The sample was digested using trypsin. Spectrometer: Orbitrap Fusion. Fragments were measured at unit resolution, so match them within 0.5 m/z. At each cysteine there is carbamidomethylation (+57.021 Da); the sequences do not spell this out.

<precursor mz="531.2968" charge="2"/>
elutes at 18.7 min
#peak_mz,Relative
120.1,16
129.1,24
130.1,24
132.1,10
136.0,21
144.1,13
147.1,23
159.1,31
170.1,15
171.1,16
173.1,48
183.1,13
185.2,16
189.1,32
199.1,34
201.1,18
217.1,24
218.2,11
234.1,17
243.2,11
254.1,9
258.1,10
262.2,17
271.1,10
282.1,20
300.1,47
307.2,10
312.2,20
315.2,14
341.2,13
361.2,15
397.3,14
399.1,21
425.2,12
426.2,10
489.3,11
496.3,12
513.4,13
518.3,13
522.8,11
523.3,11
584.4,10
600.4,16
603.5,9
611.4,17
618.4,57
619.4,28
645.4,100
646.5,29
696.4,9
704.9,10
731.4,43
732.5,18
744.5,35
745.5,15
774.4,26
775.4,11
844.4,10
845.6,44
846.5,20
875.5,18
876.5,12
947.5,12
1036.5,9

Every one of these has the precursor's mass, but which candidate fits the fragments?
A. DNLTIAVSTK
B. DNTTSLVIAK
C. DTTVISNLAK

Answer: C
Counting the matched b and y ions gives 2 for A, 5 for B and 8 for C.

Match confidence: 99%
Interpreted peaks: 129.1 (y1-18) | 130.1 (y1-17) | 147.1 (y1) | 189.1 (a2) | 199.1 (b2-18) | 201.1 (y2-17) | 217.1 (b2) | 218.2 (y2) | 300.1 (b3-18) | 399.1 (b4-18) | 645.4 (y6) | 646.5 (y6 iso1) | 731.4 (b7) | 732.5 (b7 iso1) | 744.5 (y7) | 745.5 (y7 iso1) | 844.4 (b8) | 845.6 (y8) | 846.5 (y8 iso1)